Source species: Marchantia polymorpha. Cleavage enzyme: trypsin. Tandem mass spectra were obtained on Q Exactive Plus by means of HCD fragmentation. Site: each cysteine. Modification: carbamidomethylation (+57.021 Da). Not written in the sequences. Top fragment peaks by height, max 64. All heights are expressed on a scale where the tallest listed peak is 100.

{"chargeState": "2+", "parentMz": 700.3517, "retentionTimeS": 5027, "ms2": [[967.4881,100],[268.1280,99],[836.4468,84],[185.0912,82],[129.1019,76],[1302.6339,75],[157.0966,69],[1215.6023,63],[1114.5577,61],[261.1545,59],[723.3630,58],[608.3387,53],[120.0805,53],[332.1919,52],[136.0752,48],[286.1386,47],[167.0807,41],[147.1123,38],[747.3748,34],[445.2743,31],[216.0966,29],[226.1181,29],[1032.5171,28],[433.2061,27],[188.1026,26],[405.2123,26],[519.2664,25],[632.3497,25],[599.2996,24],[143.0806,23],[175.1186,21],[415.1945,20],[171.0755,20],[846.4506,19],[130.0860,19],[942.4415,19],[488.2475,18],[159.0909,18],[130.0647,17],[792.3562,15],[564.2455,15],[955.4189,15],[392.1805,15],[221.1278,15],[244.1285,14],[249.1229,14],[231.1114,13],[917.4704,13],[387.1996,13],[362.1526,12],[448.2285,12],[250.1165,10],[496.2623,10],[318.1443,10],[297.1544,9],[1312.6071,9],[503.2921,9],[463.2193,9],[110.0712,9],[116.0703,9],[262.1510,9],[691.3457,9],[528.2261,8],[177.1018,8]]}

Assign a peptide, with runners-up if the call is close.
PSTFMLDYLANK
Confidence: almost certain, 99%
Also possible: none found

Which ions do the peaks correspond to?
immonium F	120.08
y1-H2O	129.10
y1-NH3	130.09
immonium Y	136.08
y1	147.11
a2	157.10
b2-H2O	167.08
b2	185.09
internal TF-CO	221.13
internal TF-H2O	231.11
y2-NH3	244.13
internal TF	249.12
y2	261.15
b3-H2O	268.13
b3	286.14
y3	332.19
internal LDY	392.18
a4	405.21
b4-H2O	415.19
b4	433.21
y4	445.27
internal DYLA	463.22
b5	564.25
y10-H2O++	599.30
y5	608.34
parent-H2O++	691.35
y6	723.36
b7	792.36
y7	836.45
b8	955.42
y8	967.49
y9	1114.56
y10	1215.60
y11	1302.63

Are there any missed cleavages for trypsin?
It has none.